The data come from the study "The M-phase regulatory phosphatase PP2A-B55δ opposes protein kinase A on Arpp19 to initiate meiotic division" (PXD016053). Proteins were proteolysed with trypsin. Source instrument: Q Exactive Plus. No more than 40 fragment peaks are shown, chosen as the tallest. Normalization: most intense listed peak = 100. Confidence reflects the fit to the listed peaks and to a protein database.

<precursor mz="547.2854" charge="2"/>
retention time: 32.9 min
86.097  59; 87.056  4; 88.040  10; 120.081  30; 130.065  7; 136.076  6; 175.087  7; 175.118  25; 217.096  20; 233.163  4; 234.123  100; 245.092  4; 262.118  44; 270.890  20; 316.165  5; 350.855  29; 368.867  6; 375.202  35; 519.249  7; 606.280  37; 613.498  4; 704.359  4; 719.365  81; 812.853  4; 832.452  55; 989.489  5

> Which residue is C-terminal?
R, arginine.

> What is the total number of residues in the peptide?
9 residues in total.

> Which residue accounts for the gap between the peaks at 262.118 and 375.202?
The residue matching the gap of 113.084 is leucine or isoleucine (L/I), residue mass 113.084.

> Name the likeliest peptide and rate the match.
NFILSTQDR, probability 0.99

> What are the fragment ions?
234.123 a(2), 719.365 y(6), 86.097 immonium L/I, 832.452 y(7), 262.118 b(2), 606.280 y(5), 375.202 b(3), 120.081 immonium F, 175.118 y(1), 88.040 immonium D, 519.249 y(4), 245.092 b(2)-NH3, 87.056 a(1)

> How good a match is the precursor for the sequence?
Calculation gives m/z 547.2855, hence an error of -0.1 ppm.